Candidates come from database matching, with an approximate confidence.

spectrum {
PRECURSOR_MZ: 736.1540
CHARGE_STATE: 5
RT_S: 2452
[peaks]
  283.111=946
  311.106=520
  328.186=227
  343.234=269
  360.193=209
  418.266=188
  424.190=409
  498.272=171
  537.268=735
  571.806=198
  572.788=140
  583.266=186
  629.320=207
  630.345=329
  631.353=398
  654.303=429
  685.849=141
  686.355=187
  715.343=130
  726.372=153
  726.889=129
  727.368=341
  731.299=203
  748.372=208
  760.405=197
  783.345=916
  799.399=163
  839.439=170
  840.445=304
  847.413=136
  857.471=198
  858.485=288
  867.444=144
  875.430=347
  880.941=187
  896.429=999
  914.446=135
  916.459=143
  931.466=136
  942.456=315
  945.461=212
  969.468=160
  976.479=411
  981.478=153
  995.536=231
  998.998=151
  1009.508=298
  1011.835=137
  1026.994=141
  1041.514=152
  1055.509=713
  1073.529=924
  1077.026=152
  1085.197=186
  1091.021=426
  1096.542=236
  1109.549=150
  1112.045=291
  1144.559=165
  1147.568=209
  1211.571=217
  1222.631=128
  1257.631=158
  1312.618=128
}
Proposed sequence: M(ox)YLGYEYVTAIRNLREGTC(cam)PEAPTDEC(cam)KPVK [probable, 90%]
Modifications: oxidation on M1, carbamidomethylation on C19 and carbamidomethylation on C27
Error: -1.0 ppm
Explained intensity: 39%
Backbone bonds with an ion: 11 of 30
Protein: Serotransferrin (TF, P02787)
Protein positions: 332-362
Organism: Homo sapiens
Precursor neutral mass: 3675.734 Da
What each peak is:
283.11,a2
1073.53,y9
537.27,y9++
1055.51,y9-H2O
311.11,b2
976.48,y8
424.19,b3
631.35,y5
875.43,y7
343.23,y3
360.19,b3-CH4SO
731.30,internal PTDEC(cam)K
760.41,y6
1085.20,y28+++
1144.56,y10
572.79,y10++
1011.84,y26+++
914.45,y24+++
Another precursor seems to contribute: VLDFHNLPDGITK, charge 2, m/z 734.89; its peaks: b3 328.19, y4 418.27, y6 630.35, b7 839.44, y8 857.47

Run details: Sample species: Homo sapiens. Sample conditions: strain: primary adipose-derived stem cells; medium: StemPro E8 serum- and albumin-free medium; time: 24 h preconditioning; method: nanoUPLC C18 reversed phase, Q Exactive Plus, positive mode, label-free. The sample was digested using trypsin. Peptide fragmentation: HCD.